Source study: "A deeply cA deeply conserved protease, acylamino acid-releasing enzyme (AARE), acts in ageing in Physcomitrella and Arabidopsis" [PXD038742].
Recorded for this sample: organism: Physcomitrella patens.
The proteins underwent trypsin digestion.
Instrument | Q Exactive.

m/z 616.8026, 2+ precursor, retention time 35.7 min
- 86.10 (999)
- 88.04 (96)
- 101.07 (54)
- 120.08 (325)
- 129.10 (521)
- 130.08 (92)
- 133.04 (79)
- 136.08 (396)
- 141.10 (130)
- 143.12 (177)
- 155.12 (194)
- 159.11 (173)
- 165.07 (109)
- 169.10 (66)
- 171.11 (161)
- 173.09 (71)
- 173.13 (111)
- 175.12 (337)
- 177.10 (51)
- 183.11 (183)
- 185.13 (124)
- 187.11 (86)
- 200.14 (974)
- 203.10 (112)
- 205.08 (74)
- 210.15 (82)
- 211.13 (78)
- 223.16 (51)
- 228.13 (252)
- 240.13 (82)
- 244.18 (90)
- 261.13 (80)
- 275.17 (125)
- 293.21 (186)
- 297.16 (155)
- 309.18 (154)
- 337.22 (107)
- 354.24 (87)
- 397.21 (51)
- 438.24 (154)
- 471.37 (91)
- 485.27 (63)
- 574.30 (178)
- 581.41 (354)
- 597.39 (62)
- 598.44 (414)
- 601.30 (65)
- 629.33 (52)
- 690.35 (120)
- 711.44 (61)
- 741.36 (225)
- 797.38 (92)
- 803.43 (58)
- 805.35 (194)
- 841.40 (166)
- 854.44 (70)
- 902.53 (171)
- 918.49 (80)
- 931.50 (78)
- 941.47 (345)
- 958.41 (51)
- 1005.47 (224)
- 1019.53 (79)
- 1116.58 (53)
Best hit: NISLGM[Oxidation]YYGAK
Match confidence: almost certain, 99%
Other possibilities: -
Calculated mass: 1231.5907 Da
Mass error: -0.1 ppm
Intensity explained: 45%
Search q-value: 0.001
Protein match: ABC transporter domain-containing protein (LOC112278821, A0A2K1L300)
Location: 131-141
Observed mass: 1231.591 Da
Fragment annotation:
- 86.10 (999) Imm-L/I
- 88.04 (96) n/a
- 101.07 (54) n/a
- 120.08 (325) n/a
- 129.10 (521) y1-H2O
- 130.08 (92) y1-NH3
- 133.04 (79) n/a
- 136.08 (396) Imm-Y
- 141.10 (130) n/a
- 143.12 (177) n/a
- 155.12 (194) n/a
- 159.11 (173) n/a
- 165.07 (109) n/a
- 169.10 (66) n/a
- 171.11 (161) n/a
- 173.09 (71) n/a
- 173.13 (111) n/a
- 175.12 (337) n/a
- 177.10 (51) n/a
- 183.11 (183) n/a
- 185.13 (124) n/a
- 187.11 (86) n/a
- 200.14 (974) a2
- 203.10 (112) n/a
- 205.08 (74) n/a
- 210.15 (82) n/a
- 211.13 (78) n/a
- 223.16 (51) n/a
- 228.13 (252) b2
- 240.13 (82) n/a
- 244.18 (90) n/a
- 261.13 (80) n/a
- 275.17 (125) y3
- 293.21 (186) n/a
- 297.16 (155) b3-H2O
- 309.18 (154) n/a
- 337.22 (107) n/a
- 354.24 (87) n/a
- 397.21 (51) n/a
- 438.24 (154) y4
- 471.37 (91) n/a
- 485.27 (63) b5
- 574.30 (178) n/a
- 581.41 (354) n/a
- 597.39 (62) n/a
- 598.44 (414) n/a
- 601.30 (65) y5
- 629.33 (52) n/a
- 690.35 (120) n/a
- 711.44 (61) n/a
- 741.36 (225) y7-CH4SO
- 797.38 (92) n/a
- 803.43 (58) n/a
- 805.35 (194) y7
- 841.40 (166) n/a
- 854.44 (70) y8-CH4SO
- 902.53 (171) n/a
- 918.49 (80) n/a
- 931.50 (78) n/a
- 941.47 (345) y9-CH4SO
- 958.41 (51) n/a
- 1005.47 (224) y9
- 1019.53 (79) n/a
- 1116.58 (53) n/a